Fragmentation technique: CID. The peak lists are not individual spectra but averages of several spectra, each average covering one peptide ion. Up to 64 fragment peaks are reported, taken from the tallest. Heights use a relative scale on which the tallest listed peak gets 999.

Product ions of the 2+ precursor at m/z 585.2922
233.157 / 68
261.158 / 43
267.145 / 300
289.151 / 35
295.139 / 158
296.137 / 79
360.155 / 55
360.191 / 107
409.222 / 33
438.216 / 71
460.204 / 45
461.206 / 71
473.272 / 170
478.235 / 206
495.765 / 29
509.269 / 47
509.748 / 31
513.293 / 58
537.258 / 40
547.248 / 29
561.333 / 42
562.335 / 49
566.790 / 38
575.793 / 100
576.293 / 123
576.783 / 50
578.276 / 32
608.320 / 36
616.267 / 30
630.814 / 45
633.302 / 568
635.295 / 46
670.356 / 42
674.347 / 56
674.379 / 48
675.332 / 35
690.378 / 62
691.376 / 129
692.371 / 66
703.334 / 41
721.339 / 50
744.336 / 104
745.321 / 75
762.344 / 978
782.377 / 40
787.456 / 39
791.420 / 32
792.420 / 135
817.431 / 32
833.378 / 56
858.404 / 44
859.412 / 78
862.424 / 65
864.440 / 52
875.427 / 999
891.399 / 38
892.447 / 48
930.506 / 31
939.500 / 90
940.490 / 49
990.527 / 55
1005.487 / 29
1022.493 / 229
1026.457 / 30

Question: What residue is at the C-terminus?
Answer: The residue is arginine (R).

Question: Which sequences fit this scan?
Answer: FFLEC(+57.02)LANR
Conf.: 99%

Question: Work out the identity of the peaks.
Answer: 289.151 is y2, 360.191 is y3, 473.272 is y4, 633.302 is y5, 762.344 is y6, 875.427 is y7, 438.216 is y7²⁺, 1022.493 is y8, 295.139 is b2, 537.258 is b4, 616.267 is y5-NH3, 744.336 is y6-H2O, 745.321 is y6-NH3, 858.404 is y7-NH3, 267.145 is a2, 509.269 is a4, 233.157 is internal FL-CO, 261.158 is internal FL

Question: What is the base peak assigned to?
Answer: The signal at m/z 875.427 corresponds to y7, namely the last 7 residues (LECLANR), charge 1+.